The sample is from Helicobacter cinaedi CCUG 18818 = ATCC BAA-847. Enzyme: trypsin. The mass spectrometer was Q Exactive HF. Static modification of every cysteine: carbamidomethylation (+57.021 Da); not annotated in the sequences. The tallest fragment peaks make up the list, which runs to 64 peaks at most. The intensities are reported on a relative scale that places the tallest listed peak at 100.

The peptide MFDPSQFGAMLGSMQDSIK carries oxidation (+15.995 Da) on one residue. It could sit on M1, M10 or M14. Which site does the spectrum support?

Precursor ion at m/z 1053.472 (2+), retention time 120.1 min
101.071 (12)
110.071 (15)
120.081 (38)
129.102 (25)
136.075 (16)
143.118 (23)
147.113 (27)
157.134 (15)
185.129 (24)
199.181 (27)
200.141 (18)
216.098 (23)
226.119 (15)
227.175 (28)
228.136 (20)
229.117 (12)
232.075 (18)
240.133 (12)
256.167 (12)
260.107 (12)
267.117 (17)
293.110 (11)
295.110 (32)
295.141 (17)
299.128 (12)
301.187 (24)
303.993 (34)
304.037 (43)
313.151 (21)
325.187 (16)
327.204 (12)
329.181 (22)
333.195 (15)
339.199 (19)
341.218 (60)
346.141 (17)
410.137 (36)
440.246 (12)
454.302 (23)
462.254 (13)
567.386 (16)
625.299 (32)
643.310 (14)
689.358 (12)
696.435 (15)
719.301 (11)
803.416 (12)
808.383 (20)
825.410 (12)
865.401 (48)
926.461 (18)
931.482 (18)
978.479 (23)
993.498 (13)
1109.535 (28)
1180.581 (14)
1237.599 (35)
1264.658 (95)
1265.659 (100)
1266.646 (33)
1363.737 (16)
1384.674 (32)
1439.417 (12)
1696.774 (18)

Site = M1; peptide = M[+15.9949]FDPSQFGAMLGSMQDSIK. Compatible with b2 at 295.110, b3 at 410.137 and y12 at 1237.599: M1. Not compatible: M10. When tested against b3 at 410.137, y8 at 865.401 and y12 at 1237.599, the placement at M1 holds and the placement at M14 does not.

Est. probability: 99%
Matched peaks:
  101.07 immonium Q
  120.08 immonium F
  129.10 y1-H2O
  147.11 y1
  260.11 internal GAM
  267.12 a2
  295.11 b2
  295.14 internal PSQ-H2O
  313.15 internal PSQ
  346.14 b3-CH4SO
  410.14 b3
  462.25 y4
  808.38 y7
  865.40 y8
  978.48 y9
  1109.54 y10
  1180.58 y11
  1237.60 y12
  1384.67 y13
  1696.77 y16